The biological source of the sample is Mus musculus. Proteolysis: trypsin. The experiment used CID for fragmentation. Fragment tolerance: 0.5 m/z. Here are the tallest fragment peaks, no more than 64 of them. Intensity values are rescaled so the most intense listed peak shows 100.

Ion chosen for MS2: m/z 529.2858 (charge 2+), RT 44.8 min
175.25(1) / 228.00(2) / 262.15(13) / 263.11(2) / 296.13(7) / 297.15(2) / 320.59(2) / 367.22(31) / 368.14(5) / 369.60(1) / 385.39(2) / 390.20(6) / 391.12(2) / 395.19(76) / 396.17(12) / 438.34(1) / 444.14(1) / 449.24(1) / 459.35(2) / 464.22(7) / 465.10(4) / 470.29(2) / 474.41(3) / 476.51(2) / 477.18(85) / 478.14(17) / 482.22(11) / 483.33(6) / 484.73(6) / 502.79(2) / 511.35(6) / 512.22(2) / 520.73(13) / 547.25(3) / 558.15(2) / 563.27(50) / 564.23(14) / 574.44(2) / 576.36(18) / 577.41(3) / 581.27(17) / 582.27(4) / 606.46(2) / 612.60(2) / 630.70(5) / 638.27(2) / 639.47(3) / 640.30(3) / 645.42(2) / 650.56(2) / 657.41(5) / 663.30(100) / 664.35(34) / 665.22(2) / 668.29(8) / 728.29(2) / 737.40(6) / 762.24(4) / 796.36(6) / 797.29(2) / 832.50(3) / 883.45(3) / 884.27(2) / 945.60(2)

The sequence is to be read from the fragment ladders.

The neutral mass is 1056.557 Da for the 2+ precursor at m/z 529.2858.

Beginning at water plus a proton (19.018), read the y ions from the C-terminus:
y2 262.15: +243.13 = a gap that could be D + K/Q, or E + N, or G + W, or R + S
y3 390.20: +128.05 = K/Q
y4 477.18: +86.98 = S
y5 576.36: +99.18 = V
y6 663.30: +86.94 = S
Whole peptide (MH+) minus the last y ion: 394.26 = residues not identified by this step

b ladder, read from the N-terminal end, beginning with a proton (1.007):
b 296.13: +295.12 = residues not identified by this step
b 395.19: +99.06 = V
b 482.22: +87.03 = S
b 581.27: +99.05 = V
b 668.29: +87.02 = S
b 796.36: +128.07 = K/Q
b 883.45: +87.09 = S
MH+ less water exceeds the last b ion by 156.10, corresponding to R

Partial sequence: <295.12>VSVS(K/Q)SR.

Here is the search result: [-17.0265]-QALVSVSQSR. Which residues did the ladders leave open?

295.12: [-17.0265]-QAL, 295.153 by calculation
Its calculated mass is 1056.556 Da, and the precursor gives 1056.557.

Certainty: almost certain
Assigned peaks: 262.15 y2+; 296.13 b3+; 367.22 a4+; 390.20 y3+; 391.12 y3+ isotope; 395.19 b4+; 396.17 b4+ isotope; 464.22 b5-H2O+; 477.18 y4+; 478.14 y4+ isotope; 482.22 b5+; 563.27 b6-H2O+; 576.36 y5+; 577.41 y5+ isotope; 581.27 b6+; 582.27 b6+ isotope; 640.30 a7+; 663.30 y6+; 664.35 y6+ isotope; 668.29 b7+; 796.36 b8+; 797.29 b8+ isotope; 883.45 b9+; 884.27 b9+ isotope